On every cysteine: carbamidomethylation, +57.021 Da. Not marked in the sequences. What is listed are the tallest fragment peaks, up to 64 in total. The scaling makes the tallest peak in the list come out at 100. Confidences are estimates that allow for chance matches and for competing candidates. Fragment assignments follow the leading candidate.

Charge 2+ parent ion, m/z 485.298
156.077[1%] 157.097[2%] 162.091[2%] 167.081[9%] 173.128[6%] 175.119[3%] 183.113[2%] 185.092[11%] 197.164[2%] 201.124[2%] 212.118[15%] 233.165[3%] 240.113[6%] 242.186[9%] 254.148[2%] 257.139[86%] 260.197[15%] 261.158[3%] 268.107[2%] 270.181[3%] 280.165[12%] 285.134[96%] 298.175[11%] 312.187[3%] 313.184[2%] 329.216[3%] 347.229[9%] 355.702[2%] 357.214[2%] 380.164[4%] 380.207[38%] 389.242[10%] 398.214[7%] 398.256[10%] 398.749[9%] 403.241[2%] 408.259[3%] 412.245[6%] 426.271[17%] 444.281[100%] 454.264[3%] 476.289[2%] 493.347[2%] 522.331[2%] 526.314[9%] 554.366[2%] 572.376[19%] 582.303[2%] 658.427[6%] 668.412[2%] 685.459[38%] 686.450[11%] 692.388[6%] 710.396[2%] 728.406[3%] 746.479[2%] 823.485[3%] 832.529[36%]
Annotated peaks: {"y2": 260.197, "y3": 347.229, "y4": 444.281, "y5": 572.376, "y6": 685.459, "y7": 832.529, "b2": 285.134, "b3": 398.214, "b4": 526.314, "b5 2+": 312.187, "b6": 710.396, "b6 2+": 355.702, "b7": 823.485, "b7 2+": 412.245, "y2-H2O": 242.186, "y3-H2O": 329.216, "y4-H2O": 426.271, "y5-H2O": 554.366, "y7-NH3 2+": 408.259, "b3-H2O": 380.207, "b6-H2O": 692.388, "b7-H2O 2+": 403.241, "a2": 257.139, "precursor-H2O 2+": 476.289, "int PS-CO": 157.097, "int PS-H2O": 167.081, "int SI-CO": 173.128, "int SI-H2O": 183.113, "int PS": 185.092, "int SI": 201.124, "int FL-CO": 233.165, "int FL": 261.158, "int PSI-H2O": 280.165, "int PSI": 298.175, "int KPS": 313.184}
Candidates: {"HFLKPSIK": "99%"}
Theoretical neutral mass: 968.5807 Da | Explained intensity: 85% | Bond coverage: 7 of 7 | Observed mass: 968.581 Da

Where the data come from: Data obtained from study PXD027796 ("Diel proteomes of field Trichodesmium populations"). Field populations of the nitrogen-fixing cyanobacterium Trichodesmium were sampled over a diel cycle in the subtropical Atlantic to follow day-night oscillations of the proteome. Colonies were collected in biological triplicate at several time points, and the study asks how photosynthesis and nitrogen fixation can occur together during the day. Conditions of this sample: organism: Trichodesmium; material: colonies of mixed morphology; setting: open ocean surface, subtropical Atlantic; extract: SDS protein extract, tryptic digest. The protease used was trypsin. Instrument for these spectra: Q Exactive HF.